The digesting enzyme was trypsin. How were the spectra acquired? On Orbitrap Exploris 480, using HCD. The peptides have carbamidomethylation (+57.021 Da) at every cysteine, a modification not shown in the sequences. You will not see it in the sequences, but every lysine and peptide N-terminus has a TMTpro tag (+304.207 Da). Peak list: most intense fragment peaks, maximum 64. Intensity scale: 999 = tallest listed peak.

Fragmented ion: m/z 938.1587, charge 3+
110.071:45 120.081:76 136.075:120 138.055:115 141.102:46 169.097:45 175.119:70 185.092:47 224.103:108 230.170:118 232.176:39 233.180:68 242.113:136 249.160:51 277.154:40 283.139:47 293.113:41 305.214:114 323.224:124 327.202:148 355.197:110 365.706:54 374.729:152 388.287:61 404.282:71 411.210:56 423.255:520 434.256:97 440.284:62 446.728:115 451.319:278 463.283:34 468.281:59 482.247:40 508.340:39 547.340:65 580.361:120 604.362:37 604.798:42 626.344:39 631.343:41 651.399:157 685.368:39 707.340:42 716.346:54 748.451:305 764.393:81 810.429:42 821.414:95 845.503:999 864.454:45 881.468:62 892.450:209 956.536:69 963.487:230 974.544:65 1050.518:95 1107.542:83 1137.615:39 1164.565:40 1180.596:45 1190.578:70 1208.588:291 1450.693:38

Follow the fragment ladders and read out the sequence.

Neutral precursor mass: 2811.454 Da, from m/z 938.1587 at charge 3+.

y series, C-terminal end first, starting from the mass of water plus a proton (19.018):
y1 451.319: +432.301 = K(+304.21)
y2 580.361: +129.042 = E
y3 651.399: +71.038 = A
y4 748.451: +97.052 = P
y5 845.503: +97.052 = P
y6 974.544: +129.041 = E
y7 1137.615: +163.071 = Y
MH+ - last y ion: 1674.85 = a gap of unknown composition

b series, N-terminal residue first, counted from a proton (1.007):
b1 434.256: +433.249 = E with the terminal +304.21
b2 547.340: +113.084 = L/I
b3 604.362: +57.022 = G
b4 764.393: +160.031 = C(+57.02)
b5 821.414: +57.021 = G
b6 892.450: +71.036 = A
b7 963.487: +71.037 = A
b8 1050.518: +87.031 = S
b9 1107.542: +57.024 = G
b10 1208.588: +101.046 = T

Given the precursor mass, the b ion at 1208.588 and the y ion at 1137.615 break bonds that are 467.27 apart: a gap of unknown composition

These steps get as far as ELGCGAASGT[gap 467.27]YEPPAEK, leaving the gaps open. L stands for leucine or isoleucine, which have the same mass.

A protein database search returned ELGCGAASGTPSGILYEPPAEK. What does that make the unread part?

PSGIL weighs 467.274, for the gap of 467.27.
Total: 2811.461 Da calculated, 2811.454 Da from the precursor.

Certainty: 99%
Interpreted peaks:
y5	845.50
y5^2	423.26
y4	748.45
b10	1208.59
y1	451.32
b7	963.49
b6	892.45
y3	651.40
y4^2	374.73
internal-PSG	242.11
Imm-Y	136.08
y2	580.36
cleaved tag	305.21
internal-PSGI	355.20
internal-PSG-18	224.10
b1	434.26
b5	821.41
b8	1050.52
b9	1107.54
b4	764.39
b10-18	1190.58
y6-18	956.54
y6	974.54
b2	547.34
internal-PSGIL	468.28
internal-LY-28	249.16
internal-PS	185.09
internal-PA-28	141.10
a10	1180.60
internal-PA	169.10
a6	864.45
internal-YE	293.11
internal-PSGILY	631.34
internal-LY	277.15
y7	1137.62
b3	604.36